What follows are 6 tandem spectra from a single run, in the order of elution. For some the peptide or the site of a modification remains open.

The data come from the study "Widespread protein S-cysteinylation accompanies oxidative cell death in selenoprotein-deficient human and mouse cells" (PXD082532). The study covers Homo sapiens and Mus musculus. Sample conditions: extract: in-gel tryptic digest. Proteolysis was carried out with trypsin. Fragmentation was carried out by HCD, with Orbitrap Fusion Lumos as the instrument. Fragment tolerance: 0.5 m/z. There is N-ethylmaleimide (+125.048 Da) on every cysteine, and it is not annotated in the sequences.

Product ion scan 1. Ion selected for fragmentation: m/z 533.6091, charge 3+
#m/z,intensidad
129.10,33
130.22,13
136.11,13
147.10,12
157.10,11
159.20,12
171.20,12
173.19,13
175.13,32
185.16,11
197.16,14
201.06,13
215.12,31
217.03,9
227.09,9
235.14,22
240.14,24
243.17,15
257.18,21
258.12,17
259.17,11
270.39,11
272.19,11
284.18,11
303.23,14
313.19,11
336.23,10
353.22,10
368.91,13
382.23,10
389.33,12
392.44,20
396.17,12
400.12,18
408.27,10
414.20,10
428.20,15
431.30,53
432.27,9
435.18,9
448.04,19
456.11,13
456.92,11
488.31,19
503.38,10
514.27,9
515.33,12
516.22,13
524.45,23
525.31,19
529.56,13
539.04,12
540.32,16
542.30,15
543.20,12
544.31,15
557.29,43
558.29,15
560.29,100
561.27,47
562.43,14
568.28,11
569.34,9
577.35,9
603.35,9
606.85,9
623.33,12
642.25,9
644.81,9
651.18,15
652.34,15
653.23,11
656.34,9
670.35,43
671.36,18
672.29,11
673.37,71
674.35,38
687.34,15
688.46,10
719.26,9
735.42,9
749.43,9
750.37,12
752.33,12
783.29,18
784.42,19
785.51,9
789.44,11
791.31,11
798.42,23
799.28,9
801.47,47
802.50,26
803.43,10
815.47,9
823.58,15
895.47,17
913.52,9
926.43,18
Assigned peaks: none made
Peptide matches: no reliable match
Observed mass: 1597.805 Da

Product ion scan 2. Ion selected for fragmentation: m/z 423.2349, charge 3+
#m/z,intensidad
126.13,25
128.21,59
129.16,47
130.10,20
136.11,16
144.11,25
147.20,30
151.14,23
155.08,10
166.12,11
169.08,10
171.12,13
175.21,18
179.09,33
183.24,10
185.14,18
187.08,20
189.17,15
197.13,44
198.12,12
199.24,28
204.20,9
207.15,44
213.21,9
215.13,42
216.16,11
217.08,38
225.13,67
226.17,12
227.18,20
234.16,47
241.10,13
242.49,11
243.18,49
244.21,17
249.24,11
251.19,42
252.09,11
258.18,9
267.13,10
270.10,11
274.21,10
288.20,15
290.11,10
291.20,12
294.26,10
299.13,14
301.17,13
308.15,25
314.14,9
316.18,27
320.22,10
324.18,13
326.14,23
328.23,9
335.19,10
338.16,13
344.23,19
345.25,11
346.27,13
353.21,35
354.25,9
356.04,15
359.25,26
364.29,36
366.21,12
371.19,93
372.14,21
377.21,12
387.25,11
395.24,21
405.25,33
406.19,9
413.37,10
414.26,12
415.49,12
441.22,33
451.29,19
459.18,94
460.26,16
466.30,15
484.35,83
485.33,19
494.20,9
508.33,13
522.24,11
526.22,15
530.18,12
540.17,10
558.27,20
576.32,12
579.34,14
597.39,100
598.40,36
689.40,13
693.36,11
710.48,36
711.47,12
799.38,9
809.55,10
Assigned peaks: none made
Peptide matches: no peptide assigned
Observed mass: 1266.683 Da

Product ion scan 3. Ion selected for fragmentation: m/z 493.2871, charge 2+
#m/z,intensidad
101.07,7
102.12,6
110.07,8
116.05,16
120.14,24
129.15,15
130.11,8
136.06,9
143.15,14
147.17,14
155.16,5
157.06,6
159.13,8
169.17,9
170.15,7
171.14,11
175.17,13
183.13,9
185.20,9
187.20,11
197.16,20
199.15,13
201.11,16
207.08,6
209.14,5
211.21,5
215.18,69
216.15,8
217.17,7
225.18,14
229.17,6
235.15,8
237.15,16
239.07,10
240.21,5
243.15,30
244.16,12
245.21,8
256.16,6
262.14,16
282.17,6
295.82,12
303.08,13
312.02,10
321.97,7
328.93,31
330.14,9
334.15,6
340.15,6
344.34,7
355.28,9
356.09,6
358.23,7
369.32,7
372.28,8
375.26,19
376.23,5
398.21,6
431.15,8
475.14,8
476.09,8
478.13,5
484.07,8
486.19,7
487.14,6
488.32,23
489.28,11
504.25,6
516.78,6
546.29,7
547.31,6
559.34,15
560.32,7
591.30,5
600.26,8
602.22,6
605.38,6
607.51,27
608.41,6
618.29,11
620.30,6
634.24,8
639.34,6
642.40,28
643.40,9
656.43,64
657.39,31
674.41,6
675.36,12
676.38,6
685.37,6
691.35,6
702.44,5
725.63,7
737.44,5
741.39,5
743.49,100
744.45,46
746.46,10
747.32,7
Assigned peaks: none made
Peptide matches: no peptide assigned
Observed mass: 984.560 Da

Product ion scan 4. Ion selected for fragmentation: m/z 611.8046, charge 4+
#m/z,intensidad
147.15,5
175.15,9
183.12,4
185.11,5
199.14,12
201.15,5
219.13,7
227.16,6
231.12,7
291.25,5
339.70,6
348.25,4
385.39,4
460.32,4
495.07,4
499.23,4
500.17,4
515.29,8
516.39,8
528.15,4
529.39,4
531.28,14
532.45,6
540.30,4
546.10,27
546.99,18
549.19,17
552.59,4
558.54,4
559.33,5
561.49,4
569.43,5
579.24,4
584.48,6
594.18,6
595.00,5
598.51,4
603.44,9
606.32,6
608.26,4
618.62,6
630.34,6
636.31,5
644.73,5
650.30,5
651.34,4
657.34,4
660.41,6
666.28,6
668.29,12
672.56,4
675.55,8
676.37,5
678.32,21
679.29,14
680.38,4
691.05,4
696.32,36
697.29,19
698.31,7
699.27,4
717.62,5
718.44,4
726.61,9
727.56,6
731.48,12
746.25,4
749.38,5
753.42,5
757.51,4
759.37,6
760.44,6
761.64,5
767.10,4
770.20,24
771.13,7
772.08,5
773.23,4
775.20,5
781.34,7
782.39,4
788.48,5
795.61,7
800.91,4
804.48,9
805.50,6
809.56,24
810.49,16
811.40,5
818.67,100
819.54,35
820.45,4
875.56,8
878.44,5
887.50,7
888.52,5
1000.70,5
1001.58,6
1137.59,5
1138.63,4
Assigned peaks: none made
Peptide matches: unidentified
Observed mass: 2443.189 Da

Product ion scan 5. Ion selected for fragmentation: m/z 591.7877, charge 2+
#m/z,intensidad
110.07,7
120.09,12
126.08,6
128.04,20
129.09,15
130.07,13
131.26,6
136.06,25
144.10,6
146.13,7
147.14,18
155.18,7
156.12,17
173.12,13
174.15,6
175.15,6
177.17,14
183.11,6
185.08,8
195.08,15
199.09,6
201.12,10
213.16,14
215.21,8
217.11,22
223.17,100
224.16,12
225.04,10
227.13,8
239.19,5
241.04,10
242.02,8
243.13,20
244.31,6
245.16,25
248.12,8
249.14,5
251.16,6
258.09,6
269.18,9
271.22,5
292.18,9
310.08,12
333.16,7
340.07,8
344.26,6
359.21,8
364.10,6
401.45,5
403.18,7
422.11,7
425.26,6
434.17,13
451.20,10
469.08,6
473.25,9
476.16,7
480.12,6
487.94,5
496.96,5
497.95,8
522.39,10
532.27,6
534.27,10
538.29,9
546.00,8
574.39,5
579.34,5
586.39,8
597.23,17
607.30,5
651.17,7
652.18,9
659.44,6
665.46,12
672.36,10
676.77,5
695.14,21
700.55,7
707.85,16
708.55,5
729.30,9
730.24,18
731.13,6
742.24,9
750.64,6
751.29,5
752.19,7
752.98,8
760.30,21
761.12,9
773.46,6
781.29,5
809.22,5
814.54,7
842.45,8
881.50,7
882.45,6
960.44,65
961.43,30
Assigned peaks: none made
Peptide matches: unassigned
Observed mass: 1181.561 Da

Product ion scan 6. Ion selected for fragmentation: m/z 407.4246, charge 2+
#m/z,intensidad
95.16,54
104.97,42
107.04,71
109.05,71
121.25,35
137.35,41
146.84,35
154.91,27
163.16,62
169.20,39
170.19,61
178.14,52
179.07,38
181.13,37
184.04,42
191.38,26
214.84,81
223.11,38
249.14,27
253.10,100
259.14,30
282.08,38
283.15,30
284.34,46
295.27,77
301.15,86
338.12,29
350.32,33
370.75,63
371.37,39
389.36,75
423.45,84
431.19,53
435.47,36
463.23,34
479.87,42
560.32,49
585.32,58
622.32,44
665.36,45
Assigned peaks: none made
Peptide matches: not identified
Observed mass: 812.835 Da